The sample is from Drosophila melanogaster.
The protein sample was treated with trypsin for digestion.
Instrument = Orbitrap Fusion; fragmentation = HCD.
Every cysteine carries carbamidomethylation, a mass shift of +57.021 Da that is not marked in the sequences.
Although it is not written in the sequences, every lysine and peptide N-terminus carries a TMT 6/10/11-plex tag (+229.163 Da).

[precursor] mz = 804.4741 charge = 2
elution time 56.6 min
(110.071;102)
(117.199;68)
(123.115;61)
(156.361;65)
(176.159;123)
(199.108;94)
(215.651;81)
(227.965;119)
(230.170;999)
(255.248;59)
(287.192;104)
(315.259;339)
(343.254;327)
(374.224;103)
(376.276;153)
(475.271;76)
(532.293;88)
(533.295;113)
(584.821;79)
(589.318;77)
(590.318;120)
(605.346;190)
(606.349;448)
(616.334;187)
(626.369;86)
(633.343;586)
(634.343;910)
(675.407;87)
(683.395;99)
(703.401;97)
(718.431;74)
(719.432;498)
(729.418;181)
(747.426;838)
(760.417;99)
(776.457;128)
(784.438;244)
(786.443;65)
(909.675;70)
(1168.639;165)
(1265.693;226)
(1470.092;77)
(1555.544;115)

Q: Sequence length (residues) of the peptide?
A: 11 amino acid residues.

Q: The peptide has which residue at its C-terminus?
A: That is lysine (K).

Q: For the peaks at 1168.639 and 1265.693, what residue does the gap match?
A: The spacing comes out at 97.054. That corresponds to proline (P), residue mass 97.053.

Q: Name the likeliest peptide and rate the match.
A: IPPTSVTGSYK
Estimated confidence: 0.99
Alternative assignments: none

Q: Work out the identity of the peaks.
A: 230.170 (cleaved tag); 633.343 (y10++); 315.259 (a1); 343.254 (b1); 784.438 (y5); 1265.693 (y10); 1168.639 (y9); 376.276 (y1); 683.395 (y4); 626.369 (y3); 584.821 (y9++)

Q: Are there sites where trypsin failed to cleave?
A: None were missed.